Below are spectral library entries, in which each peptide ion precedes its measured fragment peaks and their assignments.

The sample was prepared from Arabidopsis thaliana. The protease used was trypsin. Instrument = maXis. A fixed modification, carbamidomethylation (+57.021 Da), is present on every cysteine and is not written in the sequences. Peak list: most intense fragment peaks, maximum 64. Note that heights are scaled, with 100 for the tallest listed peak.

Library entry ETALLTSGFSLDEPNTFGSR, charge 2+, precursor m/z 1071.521
244.164 Th / 5.2
284.124 Th / 5.1 "b3-H2O"
302.134 Th / 8.5 "b3"
319.172 Th / 37.9 "y3"
381.253 Th / 4.6
387.225 Th / 6.9 "a4"
397.210 Th / 8.0 "b4-H2O"
399.258 Th / 7.0 "internal TALL"
415.216 Th / 19.9 "b4"
460.291 Th / 7.4
466.241 Th / 16.6 "y4"
485.262 Th / 5.8
500.304 Th / 6.2 "a5"
510.293 Th / 22.1 "b5-H2O"
516.273 Th / 7.0
528.303 Th / 29.6 "b5"
567.284 Th / 9.0 "y5"
573.372 Th / 5.1
585.288 Th / 5.8
593.326 Th / 6.5
611.341 Th / 12.9 "b6-H2O"
629.348 Th / 22.3 "b6"
671.352 Th / 5.1
698.374 Th / 21.3 "b7-H2O"
716.379 Th / 6.4 "b7"
737.382 Th / 5.5
755.397 Th / 6.6 "b8-H2O"
773.404 Th / 5.0 "b8"
778.384 Th / 100.0 "y7"
785.372 Th / 4.4
809.380 Th / 5.8
837.353 Th / 4.9
864.405 Th / 5.8 "y16^2+"
864.919 Th / 6.5
902.476 Th / 7.8
903.457 Th / 6.2
907.423 Th / 28.2 "y8"
920.468 Th / 37.5 "b9"
948.442 Th / 5.9
989.494 Th / 10.9 "b10-H2O"
1007.504 Th / 10.2 "b10"
1022.455 Th / 49.5 "y9"
1047.991 Th / 8.0
1053.505 Th / 7.1
1062.523 Th / 34.6 "precursor-H2O^2+"
1066.040 Th / 8.9
1074.050 Th / 66.3
1102.580 Th / 14.6 "b11-H2O"
1120.575 Th / 5.1 "b11"
1135.536 Th / 12.8 "y10"
1137.549 Th / 5.5
1200.671 Th / 5.8
1222.571 Th / 63.7 "y11"
1235.609 Th / 16.0 "b12"
1346.646 Th / 7.3 "b13-H2O"
1359.653 Th / 4.5
1364.654 Th / 27.7 "b13"
1370.636 Th / 9.8
1377.639 Th / 5.7
1426.660 Th / 45.5 "y13"
1513.697 Th / 52.2 "y14"
1614.738 Th / 59.3 "y15"
1727.827 Th / 19.7 "y16"
1823.870 Th / 7.8 "b17"
Estimated probability: 0.99